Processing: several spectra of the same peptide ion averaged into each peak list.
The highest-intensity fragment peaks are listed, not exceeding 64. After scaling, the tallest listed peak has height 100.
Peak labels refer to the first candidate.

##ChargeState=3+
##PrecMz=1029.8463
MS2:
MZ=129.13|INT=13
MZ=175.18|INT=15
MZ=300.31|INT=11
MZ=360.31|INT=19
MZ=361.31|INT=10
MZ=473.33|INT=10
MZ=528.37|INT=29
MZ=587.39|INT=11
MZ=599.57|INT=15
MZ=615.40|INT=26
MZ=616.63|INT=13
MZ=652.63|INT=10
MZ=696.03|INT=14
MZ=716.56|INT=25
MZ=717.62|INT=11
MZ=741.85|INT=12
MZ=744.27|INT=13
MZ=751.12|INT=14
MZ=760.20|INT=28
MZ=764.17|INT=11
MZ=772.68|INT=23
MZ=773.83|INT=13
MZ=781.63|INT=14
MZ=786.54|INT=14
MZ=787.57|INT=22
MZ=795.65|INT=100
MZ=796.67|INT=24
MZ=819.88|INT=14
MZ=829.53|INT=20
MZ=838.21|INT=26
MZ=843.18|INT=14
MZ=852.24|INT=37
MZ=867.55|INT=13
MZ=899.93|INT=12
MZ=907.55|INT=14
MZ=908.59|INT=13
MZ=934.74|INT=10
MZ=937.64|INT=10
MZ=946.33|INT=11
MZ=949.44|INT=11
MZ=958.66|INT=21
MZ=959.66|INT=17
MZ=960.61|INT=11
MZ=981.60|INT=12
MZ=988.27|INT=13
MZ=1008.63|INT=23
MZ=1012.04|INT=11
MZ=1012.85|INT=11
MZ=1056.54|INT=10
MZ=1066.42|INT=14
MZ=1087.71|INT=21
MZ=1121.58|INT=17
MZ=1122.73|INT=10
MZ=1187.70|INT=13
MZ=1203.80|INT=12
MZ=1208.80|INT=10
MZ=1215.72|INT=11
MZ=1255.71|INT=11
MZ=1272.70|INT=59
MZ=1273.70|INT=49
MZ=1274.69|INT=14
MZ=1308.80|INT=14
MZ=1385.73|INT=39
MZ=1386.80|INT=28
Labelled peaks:
| m/z | ion |
|---|---|
| 175.18 | y1 +R |
| 528.37 | y5 |
| 615.40 | y6 +S |
| 716.56 | y7 +T |
| 829.53 | y8 +L |
| 958.66 | y9 +E |
| 1087.71 | y10 +E |
| 1215.72 | y11 +Q |
| 1272.70 | y12 +G |
| 1385.73 | y13 +L |
| 360.31 | b3 +PFD |
| 473.33 | b4 +L |
| 587.39 | b5 +N |
| 1008.63 | b9 |
| 652.63 | b12++ +SHA |
| 696.03 | b13++ +S |
| 760.20 | b14++ +Q |
| 795.65 | b15++ +A |
| 852.24 | b16++ +I |
| 1255.71 | y12-NH3 |
| 751.12 | b14-H2O++ |
| 843.18 | b16-H2O++ |
| 717.62 | y7 isotope |
| 1273.70 | y12 isotope |
| 1386.80 | y13 isotope |
Leading candidate: PFDLNQGHVSHASQAILGQEELTSPQGAR
Probability: 0.99
Lower-ranked matches: none
Mods: none
Monoisotopic mass: 3086.5170 Da
Explained intensity: 55%
Residues the ladder does not order: P1-D3, Q6-V9, S10-A12, P25-A28

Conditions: The origin of the sample is Zea mays. Frag. method: HCD. Low-resolution MS/MS; allow 0.5 m/z on fragment masses.